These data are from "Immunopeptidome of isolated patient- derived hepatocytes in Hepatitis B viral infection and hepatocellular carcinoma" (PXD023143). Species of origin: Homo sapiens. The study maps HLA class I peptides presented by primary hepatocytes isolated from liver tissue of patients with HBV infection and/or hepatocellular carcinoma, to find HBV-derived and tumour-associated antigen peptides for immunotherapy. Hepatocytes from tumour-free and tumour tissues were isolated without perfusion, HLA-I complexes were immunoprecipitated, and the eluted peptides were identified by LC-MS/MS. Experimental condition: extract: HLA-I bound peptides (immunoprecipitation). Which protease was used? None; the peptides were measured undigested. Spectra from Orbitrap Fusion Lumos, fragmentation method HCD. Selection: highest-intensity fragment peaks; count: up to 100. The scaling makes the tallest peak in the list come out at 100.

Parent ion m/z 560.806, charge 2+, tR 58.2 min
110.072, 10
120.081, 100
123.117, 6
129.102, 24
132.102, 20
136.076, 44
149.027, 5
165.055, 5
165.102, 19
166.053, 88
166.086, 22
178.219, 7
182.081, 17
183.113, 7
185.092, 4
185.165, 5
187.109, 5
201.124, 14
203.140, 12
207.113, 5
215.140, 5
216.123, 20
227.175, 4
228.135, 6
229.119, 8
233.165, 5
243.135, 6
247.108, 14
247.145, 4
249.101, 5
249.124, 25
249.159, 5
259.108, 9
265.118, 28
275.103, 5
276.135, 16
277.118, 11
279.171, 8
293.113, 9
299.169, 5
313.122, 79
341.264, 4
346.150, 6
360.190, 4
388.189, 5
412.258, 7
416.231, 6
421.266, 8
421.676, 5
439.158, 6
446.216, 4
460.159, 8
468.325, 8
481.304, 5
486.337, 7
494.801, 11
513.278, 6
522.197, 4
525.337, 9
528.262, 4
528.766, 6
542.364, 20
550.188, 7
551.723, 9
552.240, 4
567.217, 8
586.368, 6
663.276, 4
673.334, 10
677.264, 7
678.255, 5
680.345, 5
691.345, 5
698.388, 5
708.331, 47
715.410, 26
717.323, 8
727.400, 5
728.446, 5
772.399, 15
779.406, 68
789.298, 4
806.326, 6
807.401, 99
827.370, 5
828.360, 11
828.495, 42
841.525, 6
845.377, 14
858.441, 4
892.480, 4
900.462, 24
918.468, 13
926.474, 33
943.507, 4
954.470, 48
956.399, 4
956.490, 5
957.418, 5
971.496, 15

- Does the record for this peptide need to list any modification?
  No, none.

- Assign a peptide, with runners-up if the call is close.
  EYLERVQAL
Conf.: 0.99
Lower-ranked matches: nothing close

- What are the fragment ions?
  132.102 -> y1 | 136.076 -> imm. Y | 203.140 -> y2 | 265.118 -> a2 | 275.103 -> b2-H2O | 293.113 -> b2 | 388.189 -> b3-H2O | 412.258 -> y4-H2O | 586.368 -> y5 | 673.334 -> b5-H2O | 691.345 -> b5 | 698.388 -> y6-NH3 | 715.410 -> y6 | 772.399 -> b6-H2O | 828.495 -> y7 | 900.462 -> b7-H2O | 918.468 -> b7 | 971.496 -> b8-H2O

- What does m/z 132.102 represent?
  The signal at m/z 132.102 corresponds to y1, namely the last residue (L), charge 1+.

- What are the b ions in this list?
  b2, b5 and b7.